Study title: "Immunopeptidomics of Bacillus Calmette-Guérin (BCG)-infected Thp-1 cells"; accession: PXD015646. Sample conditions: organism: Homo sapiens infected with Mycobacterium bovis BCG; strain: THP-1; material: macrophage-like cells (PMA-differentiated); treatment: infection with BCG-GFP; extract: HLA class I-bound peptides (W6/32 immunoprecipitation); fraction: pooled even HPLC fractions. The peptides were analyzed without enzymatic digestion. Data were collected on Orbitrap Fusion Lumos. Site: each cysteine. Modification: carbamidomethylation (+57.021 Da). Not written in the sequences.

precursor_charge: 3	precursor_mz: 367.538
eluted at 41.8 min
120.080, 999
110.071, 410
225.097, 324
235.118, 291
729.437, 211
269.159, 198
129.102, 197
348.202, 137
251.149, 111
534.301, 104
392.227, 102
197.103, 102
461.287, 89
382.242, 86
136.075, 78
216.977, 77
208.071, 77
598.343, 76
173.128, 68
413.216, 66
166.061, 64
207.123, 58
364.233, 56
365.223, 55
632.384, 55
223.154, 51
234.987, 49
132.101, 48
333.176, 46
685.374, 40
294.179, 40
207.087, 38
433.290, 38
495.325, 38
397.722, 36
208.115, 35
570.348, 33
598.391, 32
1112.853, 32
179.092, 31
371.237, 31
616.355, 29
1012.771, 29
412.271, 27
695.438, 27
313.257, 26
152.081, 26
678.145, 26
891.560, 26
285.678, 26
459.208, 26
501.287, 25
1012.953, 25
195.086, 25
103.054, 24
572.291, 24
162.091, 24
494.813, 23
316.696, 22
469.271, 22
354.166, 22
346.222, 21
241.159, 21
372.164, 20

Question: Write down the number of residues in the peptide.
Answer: The peptide has 9 residues.

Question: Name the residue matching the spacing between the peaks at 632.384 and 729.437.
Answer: A gap of 97.053 fits proline (P), residue mass 97.053.

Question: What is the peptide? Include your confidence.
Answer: FSHPHILHL [high, 99%]

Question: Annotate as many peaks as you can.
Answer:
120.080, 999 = Imm-F
110.071, 410 = Imm-H
225.097, 324 = internal SH
235.118, 291 = internal HP
729.437, 211 = y(6)
269.159, 198 = y(2)
129.102, 197 = unknown
348.202, 137 = internal PHI
251.149, 111 = y(2)-H2O
534.301, 104 = unknown
392.227, 102 = unknown
197.103, 102 = internal SH-CO
461.287, 89 = internal PHIL
382.242, 86 = y(3)
136.075, 78 = unknown
216.977, 77 = unknown
208.071, 77 = unknown
598.343, 76 = internal PHILH
173.128, 68 = unknown
413.216, 66 = unknown
166.061, 64 = unknown
207.123, 58 = internal HP-CO
364.233, 56 = y(3)-H2O
365.223, 55 = y(6)++
632.384, 55 = y(5)
223.154, 51 = unknown
234.987, 49 = unknown
132.101, 48 = y(1)
333.176, 46 = unknown
685.374, 40 = unknown
294.179, 40 = unknown
207.087, 38 = internal SH-H2O
433.290, 38 = unknown
495.325, 38 = y(4)
397.722, 36 = unknown
208.115, 35 = unknown
570.348, 33 = unknown
598.391, 32 = unknown
1112.853, 32 = unknown
179.092, 31 = unknown
371.237, 31 = unknown
616.355, 29 = unknown
1012.771, 29 = unknown
412.271, 27 = unknown
695.438, 27 = unknown
313.257, 26 = unknown
152.081, 26 = unknown
678.145, 26 = unknown
891.560, 26 = unknown
285.678, 26 = unknown
459.208, 26 = internal SHPH
501.287, 25 = internal HILH
1012.953, 25 = unknown
195.086, 25 = unknown
103.054, 24 = unknown
572.291, 24 = unknown
162.091, 24 = unknown
494.813, 23 = unknown
316.696, 22 = y(5)++
469.271, 22 = unknown
354.166, 22 = unknown
346.222, 21 = unknown
241.159, 21 = unknown
372.164, 20 = b(3)

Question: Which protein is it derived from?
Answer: Ephrin type-A receptor 1 (EPHA1, P21709, Homo sapiens), residues 680 to 688.

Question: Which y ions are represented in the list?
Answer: y1, y2, y3, y4, y5 and y6.

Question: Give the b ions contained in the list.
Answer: b3.